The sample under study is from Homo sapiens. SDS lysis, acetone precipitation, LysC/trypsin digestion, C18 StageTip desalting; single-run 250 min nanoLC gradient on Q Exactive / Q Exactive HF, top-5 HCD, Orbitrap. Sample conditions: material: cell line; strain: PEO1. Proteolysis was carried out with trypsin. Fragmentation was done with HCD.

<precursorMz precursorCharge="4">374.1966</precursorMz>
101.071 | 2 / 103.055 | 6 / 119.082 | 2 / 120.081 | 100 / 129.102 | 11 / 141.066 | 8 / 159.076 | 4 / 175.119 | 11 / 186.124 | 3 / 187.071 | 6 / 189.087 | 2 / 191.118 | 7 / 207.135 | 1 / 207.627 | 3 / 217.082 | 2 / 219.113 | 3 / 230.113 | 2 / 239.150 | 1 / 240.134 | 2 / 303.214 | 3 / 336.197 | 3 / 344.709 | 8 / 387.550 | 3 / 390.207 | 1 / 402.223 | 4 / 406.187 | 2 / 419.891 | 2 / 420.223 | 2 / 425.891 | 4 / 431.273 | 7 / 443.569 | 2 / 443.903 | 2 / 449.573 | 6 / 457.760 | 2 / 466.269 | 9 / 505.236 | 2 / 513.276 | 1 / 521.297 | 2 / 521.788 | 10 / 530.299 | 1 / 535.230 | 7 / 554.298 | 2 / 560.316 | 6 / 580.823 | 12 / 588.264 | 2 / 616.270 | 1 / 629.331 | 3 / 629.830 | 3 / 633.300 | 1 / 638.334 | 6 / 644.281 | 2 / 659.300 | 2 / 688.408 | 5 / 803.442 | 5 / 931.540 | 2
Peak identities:
m/z 175.119: y(1) +R
m/z 303.214: y(2) +K
m/z 431.273: y(3) +Q
m/z 560.316: y(4) +E
m/z 688.408: y(5) +K
m/z 344.709: y(5)^2
m/z 803.442: y(6) +D
m/z 402.223: y(6)^2
m/z 931.540: y(7) +K
m/z 466.269: y(7)^2
m/z 530.299: y(8)^2 +Q
m/z 580.823: y(9)^2 +T
m/z 387.550: y(9)^3
m/z 638.334: y(10)^2 +D
m/z 425.891: y(10)^3
m/z 449.573: y(11)^3 +A
m/z 219.113: b(2) +FA
m/z 207.627: y(3)-NH3^2
m/z 336.197: y(5)-NH3^2
m/z 457.760: y(7)-NH3^2
m/z 521.297: y(8)-H2O^2
m/z 521.788: y(8)-NH3^2
m/z 629.331: y(10)-H2O^2
m/z 629.830: y(10)-NH3^2
m/z 191.118: a(2)
m/z 159.076: int. AD-CO
m/z 187.071: int. AD
m/z 189.087: int. DT-CO
m/z 217.082: int. DT
m/z 230.113: int. TQ
m/z 101.071: Imm-Q
m/z 120.081: Imm-F
Match: FADTQKDKEQKR [99%]
PTMs: none
Calculated monoisotopic mass: 1492.7634 Da
Error: -4.1 ppm
Matched intensity: 79%
Bond coverage: 11 of 11
From protein: CUGBP Elav-like family member 1 (CELF1, Q92879)
Observed mass: 1492.757 Da